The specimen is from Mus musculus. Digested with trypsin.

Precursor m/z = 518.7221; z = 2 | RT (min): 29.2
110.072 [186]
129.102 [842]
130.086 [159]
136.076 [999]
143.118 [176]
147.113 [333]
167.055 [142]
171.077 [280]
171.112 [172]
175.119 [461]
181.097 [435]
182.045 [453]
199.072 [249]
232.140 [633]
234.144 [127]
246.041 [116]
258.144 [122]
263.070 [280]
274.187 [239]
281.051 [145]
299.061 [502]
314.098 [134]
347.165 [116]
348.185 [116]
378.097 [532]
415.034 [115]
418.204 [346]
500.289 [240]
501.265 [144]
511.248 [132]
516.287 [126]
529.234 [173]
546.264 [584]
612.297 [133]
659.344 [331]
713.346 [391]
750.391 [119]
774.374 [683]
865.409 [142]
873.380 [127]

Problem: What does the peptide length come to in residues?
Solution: 9 residues long.

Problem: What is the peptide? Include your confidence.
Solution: DM(ox)DLQADGR
Confidence: very high, 99%

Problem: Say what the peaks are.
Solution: y1 175.119 | b2-CH4SO 199.072 | y2 232.140 | b2 263.070 | b3-CH4SO 314.098 | y3 347.165 | b3 378.097 | y4 418.204 | y5-NH3 529.234 | y5 546.264 | y6 659.344 | y7 774.374

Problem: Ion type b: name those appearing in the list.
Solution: b2 and b3.

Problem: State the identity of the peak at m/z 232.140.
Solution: The ion observed at m/z 232.140 is y2. It represents the last 2 residues (GR), charge 1+.